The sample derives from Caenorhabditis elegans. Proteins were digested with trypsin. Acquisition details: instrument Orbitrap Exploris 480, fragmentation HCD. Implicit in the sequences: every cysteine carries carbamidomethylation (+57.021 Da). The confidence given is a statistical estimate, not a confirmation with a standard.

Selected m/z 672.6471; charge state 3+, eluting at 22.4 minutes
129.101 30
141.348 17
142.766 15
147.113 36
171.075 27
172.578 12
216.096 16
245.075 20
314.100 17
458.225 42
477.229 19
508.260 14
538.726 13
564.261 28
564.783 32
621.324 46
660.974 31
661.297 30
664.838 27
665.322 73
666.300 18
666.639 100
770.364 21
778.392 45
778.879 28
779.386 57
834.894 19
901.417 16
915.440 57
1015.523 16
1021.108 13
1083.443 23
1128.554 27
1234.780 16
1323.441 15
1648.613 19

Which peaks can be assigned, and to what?
147.113 = y1 +K, 477.229 = y4 +SNE, 564.261 = y5 +S, 665.322 = y6 +T, 778.392 = y7 +L, 915.440 = y8 +H, 458.225 = y8 2+, 1128.554 = y10 +NV, 564.783 = y10 2+, 621.324 = y11 2+ +L, 664.838 = y12 2+ +S, 778.879 = y14 2+ +NN, 216.096 = b2 +QS, 770.364 = b14 2+, 129.101 = y1-H2O, 834.894 = y15-NH3 2+, 314.100 = b3-NH3, 1083.443 = b10-H2O, 666.639 = precursor-H2O 3+, 245.075 = DE internal

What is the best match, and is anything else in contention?
  QSDENNSLNVHLTSSNEK 99%

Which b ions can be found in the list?
b2 and b14.